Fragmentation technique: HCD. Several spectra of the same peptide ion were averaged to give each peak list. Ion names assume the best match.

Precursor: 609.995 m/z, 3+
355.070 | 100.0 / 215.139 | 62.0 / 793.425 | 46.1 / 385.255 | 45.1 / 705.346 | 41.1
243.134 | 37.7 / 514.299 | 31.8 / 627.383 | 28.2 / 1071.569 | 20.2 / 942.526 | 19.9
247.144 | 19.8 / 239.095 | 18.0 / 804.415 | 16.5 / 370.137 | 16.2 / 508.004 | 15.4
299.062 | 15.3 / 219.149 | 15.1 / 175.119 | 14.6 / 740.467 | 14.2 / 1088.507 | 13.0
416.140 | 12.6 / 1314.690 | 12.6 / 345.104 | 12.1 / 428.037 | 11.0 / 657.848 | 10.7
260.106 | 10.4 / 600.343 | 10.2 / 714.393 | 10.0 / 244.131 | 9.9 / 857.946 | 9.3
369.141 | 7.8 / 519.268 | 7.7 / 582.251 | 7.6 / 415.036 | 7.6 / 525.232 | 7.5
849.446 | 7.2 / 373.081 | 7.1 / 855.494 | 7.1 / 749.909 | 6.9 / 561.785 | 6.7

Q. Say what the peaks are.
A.
175.119 y1+
385.255 y3+
627.383 y5+
740.467 y6+
855.494 y7+
942.526 y8+
1071.569 y9+
714.393 y12++
749.909 y13++
793.425 y14++
857.946 y15++
243.134 b2+
1088.507 b10+
1314.690 b12+
657.848 b12++
215.139 a2+
244.131 DK internal

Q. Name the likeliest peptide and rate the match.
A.
1. LESAIDKESDLLEPLR: confident

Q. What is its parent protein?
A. RNase adapter protein RapZ (rapZ, P0A894), residues 112 to 127.

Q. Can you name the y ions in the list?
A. y1, y3, y5, y6, y7, y8, y9, y12, y13, y14 and y15.

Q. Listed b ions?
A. b2, b10 and b12.